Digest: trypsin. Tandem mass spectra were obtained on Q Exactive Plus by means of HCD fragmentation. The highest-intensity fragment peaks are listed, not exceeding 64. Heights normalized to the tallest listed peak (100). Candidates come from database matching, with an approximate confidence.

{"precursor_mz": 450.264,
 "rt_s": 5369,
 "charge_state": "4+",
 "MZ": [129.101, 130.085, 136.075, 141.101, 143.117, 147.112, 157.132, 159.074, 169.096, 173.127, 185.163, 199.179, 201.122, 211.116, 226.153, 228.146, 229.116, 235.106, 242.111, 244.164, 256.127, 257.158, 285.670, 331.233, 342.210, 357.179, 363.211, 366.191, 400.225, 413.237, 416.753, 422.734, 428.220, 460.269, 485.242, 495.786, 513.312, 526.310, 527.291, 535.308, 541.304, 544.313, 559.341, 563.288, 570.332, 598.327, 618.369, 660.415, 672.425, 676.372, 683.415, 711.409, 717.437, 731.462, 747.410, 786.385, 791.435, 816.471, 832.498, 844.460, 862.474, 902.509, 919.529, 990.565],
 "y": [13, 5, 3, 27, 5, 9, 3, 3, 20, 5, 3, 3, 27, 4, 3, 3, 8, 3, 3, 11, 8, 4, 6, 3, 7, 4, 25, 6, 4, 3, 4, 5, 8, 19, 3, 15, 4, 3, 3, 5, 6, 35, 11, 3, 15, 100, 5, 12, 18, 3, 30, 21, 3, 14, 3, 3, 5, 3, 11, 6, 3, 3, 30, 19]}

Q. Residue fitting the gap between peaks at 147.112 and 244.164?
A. The step is 97.052; proline (P) has residue mass 97.053 and matches it.

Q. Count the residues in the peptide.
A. A total of 17 residues.

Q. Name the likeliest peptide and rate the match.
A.
  AREALGLPASTAFRLPK - 0.99

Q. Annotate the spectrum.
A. 147.112 y1, 244.164 y2, 660.415 y5, 832.498 y7, 416.753 y7++, 919.529 y8, 460.269 y8++, 990.565 y9, 495.786 y9++, 544.313 y10++, 363.211 y10+++, 228.146 b2, 428.220 b4, 541.304 b5, 598.327 b6, 711.409 b7, 129.101 y1-H2O, 130.085 y1-NH3, 226.153 y2-H2O, 902.509 y8-NH3, 535.308 y10-H2O++, 211.116 b2-NH3, 791.435 b8-NH3, 862.474 b9-NH3, 400.225 a4, 513.312 a5, 570.332 a6, 683.415 a7, 141.101 int(PA-CO), 159.074 int(AS), 169.096 int(PA), 256.127 int(PAS)

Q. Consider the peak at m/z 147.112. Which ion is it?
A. What appears at m/z 147.112 is y1, namely the last residue (K), charge 1+.

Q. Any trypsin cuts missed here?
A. Cleavage was missed after R2 and R14, for a total of 2.

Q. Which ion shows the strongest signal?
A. The ion at m/z 598.327 is b6, corresponding to the first 6 residues (AREALG), charge 1+.